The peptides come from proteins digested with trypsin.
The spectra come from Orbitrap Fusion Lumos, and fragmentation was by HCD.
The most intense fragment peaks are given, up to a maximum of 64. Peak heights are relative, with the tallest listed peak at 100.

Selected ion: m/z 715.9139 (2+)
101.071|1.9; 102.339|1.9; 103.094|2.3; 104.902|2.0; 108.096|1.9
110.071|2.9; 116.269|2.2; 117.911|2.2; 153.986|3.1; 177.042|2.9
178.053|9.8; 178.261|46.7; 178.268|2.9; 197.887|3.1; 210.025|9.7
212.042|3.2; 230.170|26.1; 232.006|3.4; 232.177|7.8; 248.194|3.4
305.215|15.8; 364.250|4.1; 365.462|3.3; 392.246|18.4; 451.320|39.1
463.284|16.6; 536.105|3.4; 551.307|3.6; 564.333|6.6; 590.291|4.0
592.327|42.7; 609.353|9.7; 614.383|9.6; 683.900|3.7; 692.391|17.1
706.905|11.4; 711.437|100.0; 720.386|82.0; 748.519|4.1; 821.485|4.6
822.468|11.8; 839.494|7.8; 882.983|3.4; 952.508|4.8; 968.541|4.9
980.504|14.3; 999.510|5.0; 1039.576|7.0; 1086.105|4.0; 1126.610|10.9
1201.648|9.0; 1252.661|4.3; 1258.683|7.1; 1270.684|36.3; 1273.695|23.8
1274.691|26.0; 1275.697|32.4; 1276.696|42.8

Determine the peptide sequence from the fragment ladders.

The 2+ precursor at m/z 715.9139 corresponds to a neutral mass of 1429.813 Da.

We read the y series from the C-terminus, starting from water plus a proton (19.018):
y1 451.320: +432.302 = K(+304.21)
y2 614.383: +163.063 = Y
y3 711.437: +97.054 = P
y4 839.494: +128.057 = Q
y5 968.541: +129.047 = E
y6 1039.576: +71.035 = A
Last y ion to whole peptide (MH+): 391.24 = S with the terminal +304.21

Reading from the N-terminal end, the b series starts at a proton (1.007):
b1 392.246: +391.239 = S with the terminal +304.21
b2 463.284: +71.038 = A
b3 592.327: +129.043 = E
b4 720.386: +128.059 = Q
b6 980.504: +260.118 = a gap that may be L/I + M(+15.99), or P + Y (this step gives no order)
Remainder from the last b ion to MH+ minus water: 432.31 = K(+304.21)

(tmtpro)-SAEQPYK(tmtpro) matches; calculated mass 1429.806 Da.

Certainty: 99%
Peak assignments: {"711.437": "y3", "720.386": "b4", "592.327": "b3", "451.320": "y1", "392.246": "b1", "692.391": "a4", "463.284": "b2", "305.215": "cleaved tag", "980.504": "b6", "822.468": "y4-NH3", "706.905": "prec-H2O++", "614.383": "y2", "839.494": "y4", "1039.576": "y6", "564.333": "a3", "968.541": "y5", "952.508": "a6", "821.485": "y4-H2O", "364.250": "a1", "101.071": "immonium Q"}